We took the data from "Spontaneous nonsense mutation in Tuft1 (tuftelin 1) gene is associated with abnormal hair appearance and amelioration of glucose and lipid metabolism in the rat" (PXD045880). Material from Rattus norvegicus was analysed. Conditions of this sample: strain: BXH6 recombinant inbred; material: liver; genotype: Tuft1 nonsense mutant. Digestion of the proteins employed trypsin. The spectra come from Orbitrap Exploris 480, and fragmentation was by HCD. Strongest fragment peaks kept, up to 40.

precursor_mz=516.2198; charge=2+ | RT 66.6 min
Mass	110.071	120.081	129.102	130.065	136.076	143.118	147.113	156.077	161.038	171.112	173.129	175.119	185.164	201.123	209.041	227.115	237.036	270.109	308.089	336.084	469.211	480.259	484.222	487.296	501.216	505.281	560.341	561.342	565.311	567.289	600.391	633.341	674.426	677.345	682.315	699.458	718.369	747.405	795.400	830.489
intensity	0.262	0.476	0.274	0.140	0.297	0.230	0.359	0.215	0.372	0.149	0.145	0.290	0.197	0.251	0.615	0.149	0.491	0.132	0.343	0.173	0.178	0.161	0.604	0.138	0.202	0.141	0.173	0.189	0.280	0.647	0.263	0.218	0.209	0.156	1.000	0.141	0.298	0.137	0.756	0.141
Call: SC[+45.9877]LDSFASR [almost certain, 99%]
Molecular formula: C41H66N12O15S2 | Calculated mass: 1030.4212 Da | Precursor error: +3.7 ppm | Explained intensity: 38% | Bond coverage: 5 of 8 | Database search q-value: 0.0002 | Organism: Rattus norvegicus | Neutral mass: 1030.425 Da
Peak annotations: 175.119 y1 +R | 480.259 y4 +FAS | 567.289 y5 +S | 682.315 y6 +D | 795.400 y7 +L | 237.036 b2 +SC[+45.9877] | 209.041 a2 | 120.081 Imm-F